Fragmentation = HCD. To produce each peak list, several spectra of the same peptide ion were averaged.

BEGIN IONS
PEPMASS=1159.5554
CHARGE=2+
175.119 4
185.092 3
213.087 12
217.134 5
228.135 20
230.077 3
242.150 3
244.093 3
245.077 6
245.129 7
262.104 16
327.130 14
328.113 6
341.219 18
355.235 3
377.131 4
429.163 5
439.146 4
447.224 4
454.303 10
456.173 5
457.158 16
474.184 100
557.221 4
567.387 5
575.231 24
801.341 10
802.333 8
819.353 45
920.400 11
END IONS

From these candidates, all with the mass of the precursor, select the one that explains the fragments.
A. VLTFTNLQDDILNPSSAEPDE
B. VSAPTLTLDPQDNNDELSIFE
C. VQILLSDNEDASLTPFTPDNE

C. For the b and y ions, the match counts are 0 for A, 0 for B and 10 for C.

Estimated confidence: 99%
Peak annotations: 262.104: y(2), 377.131: y(3), 474.184: y(4), 575.231: y(5), 819.353: y(7), 920.400: y(8), 228.135: b(2), 341.219: b(3), 454.303: b(4), 567.387: b(5), 244.093: y(2)-H2O, 245.077: y(2)-NH3, 456.173: y(4)-H2O, 457.158: y(4)-NH3, 557.221: y(5)-H2O, 801.341: y(7)-H2O, 802.333: y(7)-NH3, 185.092: PD-CO internal, 213.087: PD internal, 217.134: PF-CO internal, 230.077: DN internal, 242.150: QI internal, 245.129: PF internal, 327.130: PDN internal, 355.235: QIL internal, 447.224: TPFT internal